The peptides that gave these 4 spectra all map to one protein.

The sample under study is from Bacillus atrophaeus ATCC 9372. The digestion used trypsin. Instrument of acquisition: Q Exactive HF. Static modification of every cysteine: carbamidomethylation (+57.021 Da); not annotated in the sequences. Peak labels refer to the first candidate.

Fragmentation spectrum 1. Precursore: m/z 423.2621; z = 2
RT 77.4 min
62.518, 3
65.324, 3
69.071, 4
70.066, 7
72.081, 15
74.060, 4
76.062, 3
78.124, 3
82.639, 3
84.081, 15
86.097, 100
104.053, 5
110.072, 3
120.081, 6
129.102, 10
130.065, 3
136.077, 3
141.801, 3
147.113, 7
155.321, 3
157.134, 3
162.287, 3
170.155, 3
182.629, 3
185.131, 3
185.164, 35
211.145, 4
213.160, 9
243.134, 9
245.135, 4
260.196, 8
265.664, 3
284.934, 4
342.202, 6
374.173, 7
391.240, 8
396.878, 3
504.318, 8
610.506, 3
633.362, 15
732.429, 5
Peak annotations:
86.097 → imm. L/I
185.164 → a2+
72.081 → imm. V
84.081 → imm. K-NH3
633.362 → y5+
129.102 → y1-H2O+
213.160 → b2+
243.134 → internal EL
260.196 → y2+
391.240 → y3+
504.318 → y4+
147.113 → y1+
374.173 → internal ELM
342.202 → b3+
732.429 → y6+
104.053 → imm. M
Candidates: {"IVELMIK": 0.99}

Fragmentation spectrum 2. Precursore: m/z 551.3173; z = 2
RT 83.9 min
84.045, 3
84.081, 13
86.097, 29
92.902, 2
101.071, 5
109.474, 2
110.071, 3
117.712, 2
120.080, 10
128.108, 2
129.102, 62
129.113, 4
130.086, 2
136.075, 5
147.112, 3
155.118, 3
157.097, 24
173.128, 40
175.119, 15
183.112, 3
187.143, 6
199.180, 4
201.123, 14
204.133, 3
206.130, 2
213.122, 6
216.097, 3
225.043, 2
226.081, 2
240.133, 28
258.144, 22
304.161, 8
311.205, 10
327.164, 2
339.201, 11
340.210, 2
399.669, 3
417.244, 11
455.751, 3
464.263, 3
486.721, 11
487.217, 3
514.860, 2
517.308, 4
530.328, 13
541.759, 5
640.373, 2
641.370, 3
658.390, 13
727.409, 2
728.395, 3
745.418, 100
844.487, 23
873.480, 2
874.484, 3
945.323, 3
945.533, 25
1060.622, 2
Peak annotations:
745.418 → y6+
129.102 → a2+
173.128 → internal VT-CO
86.097 → imm. L/I
240.133 → b3-H2O+
945.533 → y8+
157.097 → b2+
844.487 → y7+
258.144 → b3+
175.119 → y1+
201.123 → internal VT
658.390 → y5+
530.328 → y4+
417.244 → y3+
339.201 → b4-H2O+
304.161 → y2+
101.071 → imm. Q
129.113 → imm. R
464.263 → y8-H2O++
216.097 → internal SQ
728.395 → y6-NH3+
84.045 → imm. E-H2O
183.112 → internal VT-H2O
727.409 → y6-H2O+
640.373 → y5-H2O+
Candidates: {"GVTVSQLLER": 0.99}

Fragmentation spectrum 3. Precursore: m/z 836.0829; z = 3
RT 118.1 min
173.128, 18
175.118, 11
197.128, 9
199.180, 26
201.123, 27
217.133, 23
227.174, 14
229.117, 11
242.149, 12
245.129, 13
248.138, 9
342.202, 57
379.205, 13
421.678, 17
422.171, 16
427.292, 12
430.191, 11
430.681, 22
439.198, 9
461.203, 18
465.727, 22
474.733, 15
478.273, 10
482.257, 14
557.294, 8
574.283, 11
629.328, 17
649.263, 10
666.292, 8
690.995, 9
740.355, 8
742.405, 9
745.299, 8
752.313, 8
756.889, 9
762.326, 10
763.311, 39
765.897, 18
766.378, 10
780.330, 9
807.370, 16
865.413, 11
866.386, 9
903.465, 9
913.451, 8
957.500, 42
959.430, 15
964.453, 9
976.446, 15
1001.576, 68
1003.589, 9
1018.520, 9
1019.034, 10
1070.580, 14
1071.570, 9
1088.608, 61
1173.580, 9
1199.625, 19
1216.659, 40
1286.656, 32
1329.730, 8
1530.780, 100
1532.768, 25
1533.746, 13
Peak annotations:
1530.780 → y13+
957.500 → y8+
763.311 → b6-NH3+
1286.656 → y11+
430.681 → b7-NH3++
1199.625 → y10+
461.203 → internal PFSE
765.897 → y13++
629.328 → y5+
976.446 → b8+
959.430 → b8-NH3+
482.257 → y4+
1070.580 → y9+
430.191 → b7-H2O++
574.283 → internal PFSEI
762.326 → b6-H2O+
649.263 → b5-NH3+
756.889 → y13-H2O++
439.198 → b7++
248.138 → a2+
780.330 → b6+
742.405 → y6+
666.292 → b5+
Candidates: {"QFDM[Oxidation]KNPVPFSEISQLFSTFK": 0.99}
Another precursor seems to contribute: LLDIQSPELAIVFGR (2+, m/z 835.98): y1+ 175.118, b2+ 227.174, b3+ 342.202, y3+ 379.205, y4+ 478.273, y9+ 1001.576, y10+ 1088.608, y11+ 1216.659

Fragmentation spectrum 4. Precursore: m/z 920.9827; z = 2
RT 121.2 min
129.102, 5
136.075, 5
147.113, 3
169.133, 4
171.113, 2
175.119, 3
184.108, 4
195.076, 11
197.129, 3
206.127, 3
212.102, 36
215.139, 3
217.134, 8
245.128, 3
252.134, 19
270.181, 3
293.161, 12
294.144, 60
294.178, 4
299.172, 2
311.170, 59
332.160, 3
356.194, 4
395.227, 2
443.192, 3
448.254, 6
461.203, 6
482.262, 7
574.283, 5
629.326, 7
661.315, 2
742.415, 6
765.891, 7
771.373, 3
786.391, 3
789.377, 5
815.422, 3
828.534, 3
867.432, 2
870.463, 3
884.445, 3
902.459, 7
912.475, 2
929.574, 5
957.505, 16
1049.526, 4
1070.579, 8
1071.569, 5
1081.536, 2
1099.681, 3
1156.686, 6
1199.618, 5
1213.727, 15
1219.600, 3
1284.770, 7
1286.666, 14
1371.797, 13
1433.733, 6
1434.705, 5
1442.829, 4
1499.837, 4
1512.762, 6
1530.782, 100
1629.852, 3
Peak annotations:
1530.782 → y13+
294.144 → b3-NH3+
311.170 → b3+
212.102 → b2+
957.505 → y8+
1286.666 → y11+
293.161 → b3-H2O+
195.076 → b2-NH3+
1070.579 → y9+
217.134 → internal PF-CO
765.891 → y13++
629.326 → y5+
482.262 → y4+
1433.733 → y12+
461.203 → internal PFSE
1512.762 → y13-H2O+
742.415 → y6+
129.102 → y1-H2O+
574.283 → internal PFSEI
1199.618 → y10+
169.133 → internal PV-CO
184.108 → a2+
294.178 → y2+
245.128 → internal PF
1629.852 → y14+
197.129 → internal PV
870.463 → y7+
332.160 → internal PFS
884.445 → b8+
771.373 → b7+
815.422 → y14++
147.113 → y1+
661.315 → internal PFSEIS
395.227 → y3+
867.432 → b8-NH3+
912.475 → p-NH3++
1081.536 → b10-H2O+
Candidates: {"NPVPFSEISQLFSTFK": 0.90}

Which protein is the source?
Nitroreductase domain-containing protein (BATR1942_19600, A0ABM5M415).

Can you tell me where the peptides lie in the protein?
GVTVSQLLER (46-55), IVELMIK (67-73), QFDMKNPVPFSEISQLFSTFK (150-170), NPVPFSEISQLFSTFK (155-170).

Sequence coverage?
covered=38; length=325 residues; coverage=12%